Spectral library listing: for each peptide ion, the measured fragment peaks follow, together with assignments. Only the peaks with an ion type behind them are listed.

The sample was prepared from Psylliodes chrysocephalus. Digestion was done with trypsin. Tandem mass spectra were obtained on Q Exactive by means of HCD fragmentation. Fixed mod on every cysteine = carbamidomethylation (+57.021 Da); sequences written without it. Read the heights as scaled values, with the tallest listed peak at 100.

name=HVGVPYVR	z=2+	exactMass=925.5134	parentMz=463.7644
#mass/charge|Relative intensity %|label
70.066|11|immonium P
72.081|19|immonium V
110.072|94|immonium H
129.102|24|internal-VG-CO
136.076|8|immonium Y
157.097|8|internal-VG
175.120|21|y1
209.140|100|a2
237.135|72|b2
517.275|8|y4-NH3
534.304|21|y4
690.393|77|y6
789.462|25|y7
Confidence in the match: 0.98

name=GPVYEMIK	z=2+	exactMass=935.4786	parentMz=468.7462
#mass/charge|Relative intensity %|label
70.066|40|immonium P
72.081|21|immonium V
84.081|9|immonium K-NH3
86.097|100|immonium L/I
127.087|53|a2
129.102|20|y1-H2O
130.086|9|y1-NH3
136.076|25|immonium Y
147.113|21|y1
155.081|64|b2
226.154|8|a3
254.150|10|b3
260.197|9|y2
293.113|8|internal-YE
391.235|8|y3
424.153|8|internal-YEM
440.235|13|y7^2
520.282|7|y4
546.259|8|b5
683.343|27|y5
782.413|15|y6
Confidence in the match: 0.99